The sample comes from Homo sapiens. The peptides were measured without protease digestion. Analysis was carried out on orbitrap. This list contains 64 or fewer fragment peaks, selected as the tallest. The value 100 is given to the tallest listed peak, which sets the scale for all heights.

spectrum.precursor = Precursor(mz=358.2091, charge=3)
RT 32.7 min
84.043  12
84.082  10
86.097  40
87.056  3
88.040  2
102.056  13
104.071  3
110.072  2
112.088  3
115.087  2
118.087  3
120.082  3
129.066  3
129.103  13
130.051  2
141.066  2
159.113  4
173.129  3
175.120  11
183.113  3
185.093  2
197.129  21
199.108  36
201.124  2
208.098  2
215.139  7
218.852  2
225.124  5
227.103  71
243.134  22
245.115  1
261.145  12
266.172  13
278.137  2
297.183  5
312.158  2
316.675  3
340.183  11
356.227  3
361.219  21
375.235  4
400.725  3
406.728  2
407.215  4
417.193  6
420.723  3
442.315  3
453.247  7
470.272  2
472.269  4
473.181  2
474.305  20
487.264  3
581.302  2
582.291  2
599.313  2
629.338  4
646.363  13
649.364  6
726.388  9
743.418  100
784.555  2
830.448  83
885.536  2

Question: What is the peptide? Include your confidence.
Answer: KINNEIRSV (confidence 0.99)

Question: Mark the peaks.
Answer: {"imm E-H2O": 84.043, "imm K-NH3": 84.082, "imm L/I": 86.097, "imm N": 87.056, "imm E": 102.056, "imm R-NH3": 112.088, "y1": 118.087, "b3": 356.227, "y3": 361.219, "y7-H2O++": 407.215, "b4-NH3": 453.247, "b4": 470.272, "y4": 474.305, "b5-H2O": 581.302, "b5-NH3": 582.291, "b5": 599.313}

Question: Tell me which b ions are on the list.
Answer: b3, b4 and b5.

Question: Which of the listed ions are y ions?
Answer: y1, y3 and y4.

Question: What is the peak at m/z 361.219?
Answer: What appears at m/z 361.219 is y3, namely the last 3 residues (RSV), charge 1+.

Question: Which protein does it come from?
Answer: F-box only protein 7 (FBXO7, Q9Y3I1), residues 266 to 274.